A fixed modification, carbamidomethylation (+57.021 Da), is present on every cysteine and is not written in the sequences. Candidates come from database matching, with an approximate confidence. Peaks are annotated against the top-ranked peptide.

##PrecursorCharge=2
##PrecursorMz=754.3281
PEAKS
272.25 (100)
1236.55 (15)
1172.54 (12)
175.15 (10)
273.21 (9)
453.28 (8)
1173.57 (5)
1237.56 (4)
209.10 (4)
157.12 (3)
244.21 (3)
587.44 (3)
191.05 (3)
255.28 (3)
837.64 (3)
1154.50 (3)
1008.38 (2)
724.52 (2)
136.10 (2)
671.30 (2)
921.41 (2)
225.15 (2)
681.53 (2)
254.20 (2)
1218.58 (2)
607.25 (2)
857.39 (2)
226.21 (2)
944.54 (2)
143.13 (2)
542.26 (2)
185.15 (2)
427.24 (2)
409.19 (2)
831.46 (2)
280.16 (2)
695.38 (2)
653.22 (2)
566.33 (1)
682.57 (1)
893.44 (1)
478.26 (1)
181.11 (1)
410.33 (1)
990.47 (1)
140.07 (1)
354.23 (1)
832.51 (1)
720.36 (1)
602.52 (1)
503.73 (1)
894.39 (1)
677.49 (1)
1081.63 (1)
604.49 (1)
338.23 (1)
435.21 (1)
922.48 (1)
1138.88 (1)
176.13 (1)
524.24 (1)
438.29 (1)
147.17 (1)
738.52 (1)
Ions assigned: 157.12 (y1-H2O); 175.15 (y1); 191.05 (b2-H2O); 209.10 (b2); 254.20 (y2-H2O); 255.28 (y2-NH3); 272.25 (y2); 587.44 (y5); 671.30 (b6); 724.52 (y6); 837.64 (y7); 921.41 (b8); 922.48 (b8 iso1); 1008.38 (b9); 1218.58 (b11-H2O); 1236.55 (b11); 1237.56 (b11 iso1)
Matches:
* EGAM[Oxidation]DELHSLDPR plus a sodium ion in place of a proton (+21.982 Da), site not determined (prob. 90%)
Protein: Serine/threonine-protein kinase tousled-like 1 (TLK1, Q9UKI8); Position in protein: 46-58; Organism: Homo sapiens; Measured neutral mass: 1506.642 Da

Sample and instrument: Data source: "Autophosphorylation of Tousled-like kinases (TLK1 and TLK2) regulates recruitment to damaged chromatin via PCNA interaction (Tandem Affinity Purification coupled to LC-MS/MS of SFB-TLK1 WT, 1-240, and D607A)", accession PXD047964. The analysed material came from Homo sapiens. Sample details: strain: HEK293T; material: cells; treatment: tandem affinity purification with SFB-TLK1 bait; extract: streptavidin and S-protein affinity purified complexes. The digesting enzyme was trypsin. Analysis was carried out on Orbitrap Fusion Lumos. Fragment m/z values are accurate only to about 0.5.